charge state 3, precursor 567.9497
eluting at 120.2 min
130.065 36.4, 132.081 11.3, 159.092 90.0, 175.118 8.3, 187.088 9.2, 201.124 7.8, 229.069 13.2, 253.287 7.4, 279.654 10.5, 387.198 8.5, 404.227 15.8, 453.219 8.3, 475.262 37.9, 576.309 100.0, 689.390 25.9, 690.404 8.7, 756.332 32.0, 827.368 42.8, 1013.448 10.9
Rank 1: DLDHFQAWLTATQR
P(correct): 0.99
Molecular formula: C76H112N22O23
Precursor error: +0.1 ppm
Intensity explained: 81%
Cleavages seen: 7 of 13
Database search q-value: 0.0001
Protein match: Spectrin beta chain (unc-70, E0AHA7)
Position in protein: 1129-1142
Taxon: Caenorhabditis elegans
Observed mass: 1700.827 Da
Residues the ladder does not order: D1-Q6, T12-Q13
Assignments:
mz,ion
175.118,y1
404.227,y3
475.262,y4
576.309,y5
689.390,y6
756.332,b6
827.368,b7
1013.448,b8
387.198,y3-NH3
279.654,y5-H2O^2+
201.124,a2
159.092,immonium W

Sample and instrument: Sample organism: Caenorhabditis elegans. Sample conditions: material: whole animals, neuronal proteins labelled by TurboID; genotype: pkc-1(nj3) loss of function; pan-neuronal TurboID; time: young adult; extract: streptavidin-enriched proteins, total peptides. The proteins underwent trypsin digestion. Which instrument and fragmentation? Q Exactive HF and HCD.